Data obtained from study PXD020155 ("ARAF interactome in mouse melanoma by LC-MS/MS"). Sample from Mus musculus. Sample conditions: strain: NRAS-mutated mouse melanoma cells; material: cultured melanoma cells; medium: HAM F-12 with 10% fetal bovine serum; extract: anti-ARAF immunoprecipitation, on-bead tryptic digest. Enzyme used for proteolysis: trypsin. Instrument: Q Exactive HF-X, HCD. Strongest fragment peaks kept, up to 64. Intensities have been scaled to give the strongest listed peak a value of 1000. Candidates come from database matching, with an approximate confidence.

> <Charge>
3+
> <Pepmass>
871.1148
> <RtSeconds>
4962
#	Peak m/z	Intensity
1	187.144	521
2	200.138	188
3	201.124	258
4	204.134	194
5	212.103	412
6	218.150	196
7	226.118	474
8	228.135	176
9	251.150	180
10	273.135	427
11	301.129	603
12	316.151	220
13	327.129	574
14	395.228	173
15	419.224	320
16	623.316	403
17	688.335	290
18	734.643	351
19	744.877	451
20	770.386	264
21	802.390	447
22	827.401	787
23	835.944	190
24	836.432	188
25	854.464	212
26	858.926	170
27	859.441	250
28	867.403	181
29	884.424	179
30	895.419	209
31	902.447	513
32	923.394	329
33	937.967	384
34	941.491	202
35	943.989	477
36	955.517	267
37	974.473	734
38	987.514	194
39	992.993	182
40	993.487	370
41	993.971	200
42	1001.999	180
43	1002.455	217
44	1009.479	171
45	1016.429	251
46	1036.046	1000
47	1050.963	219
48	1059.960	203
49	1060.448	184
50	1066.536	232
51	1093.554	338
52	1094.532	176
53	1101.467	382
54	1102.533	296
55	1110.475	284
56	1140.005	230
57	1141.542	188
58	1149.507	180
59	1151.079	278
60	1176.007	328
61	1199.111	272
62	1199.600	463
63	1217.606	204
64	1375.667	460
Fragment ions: {"187.144": "a2", "200.138": "y2-H2O", "201.124": "y2-NH3", "218.150": "y2", "835.944": "y14++", "941.491": "b9", "987.514": "y17++", "1001.999": "b18-NH3++", "1036.046": "y18++", "1093.554": "y19++", "1199.111": "y21++"}
Candidate sequences:
  TIPNDPGFVVTLSNRMNYFQVAK: 0.90
PTMs: none; Elemental formula: C118H183N31O34S; Calculated monoisotopic mass: 2610.3264 Da; Precursor mass error: -1.5 ppm; Bond coverage: 6 of 22; Protein: Ubiquitin carboxyl-terminal hydrolase 7 (Usp7, Q6A4J8); Residues: 803-825; Taxon: Mus musculus; Observed mass: 2610.323 Da